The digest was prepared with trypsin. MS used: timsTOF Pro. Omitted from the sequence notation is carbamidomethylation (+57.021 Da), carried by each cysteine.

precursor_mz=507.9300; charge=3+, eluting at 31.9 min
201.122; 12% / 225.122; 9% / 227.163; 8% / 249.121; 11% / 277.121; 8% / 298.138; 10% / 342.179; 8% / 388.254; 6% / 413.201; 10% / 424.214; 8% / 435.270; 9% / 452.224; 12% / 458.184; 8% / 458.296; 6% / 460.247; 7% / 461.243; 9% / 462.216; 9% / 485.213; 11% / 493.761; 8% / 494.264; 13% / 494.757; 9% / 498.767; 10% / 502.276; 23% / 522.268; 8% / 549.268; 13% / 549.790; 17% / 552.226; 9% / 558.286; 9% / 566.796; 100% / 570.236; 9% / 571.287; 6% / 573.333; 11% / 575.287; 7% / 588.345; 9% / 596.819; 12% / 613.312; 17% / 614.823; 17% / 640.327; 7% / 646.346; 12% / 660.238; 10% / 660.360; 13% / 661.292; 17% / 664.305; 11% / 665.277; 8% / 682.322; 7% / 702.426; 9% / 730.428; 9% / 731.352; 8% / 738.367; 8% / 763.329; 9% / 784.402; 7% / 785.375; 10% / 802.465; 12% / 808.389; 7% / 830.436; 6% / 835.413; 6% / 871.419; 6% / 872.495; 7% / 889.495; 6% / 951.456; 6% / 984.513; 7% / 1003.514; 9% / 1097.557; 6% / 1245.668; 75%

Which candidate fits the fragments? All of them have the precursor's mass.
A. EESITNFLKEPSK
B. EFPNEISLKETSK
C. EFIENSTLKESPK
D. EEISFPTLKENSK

The answer is C. The number of matched b and y ions is 2 for A, 2 for B, 8 for C and 0 for D.

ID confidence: 99%
Peaks accounted for: y10^2 = 566.796, y11 = 1245.668, y9^2 = 502.276, y11-17^2 = 614.823, y7 = 802.465, a2 = 249.121, y10-17^2 = 558.286, y5 = 588.345, b2 = 277.121, y9-17^2 = 493.761, y4 = 460.247, y8 = 889.495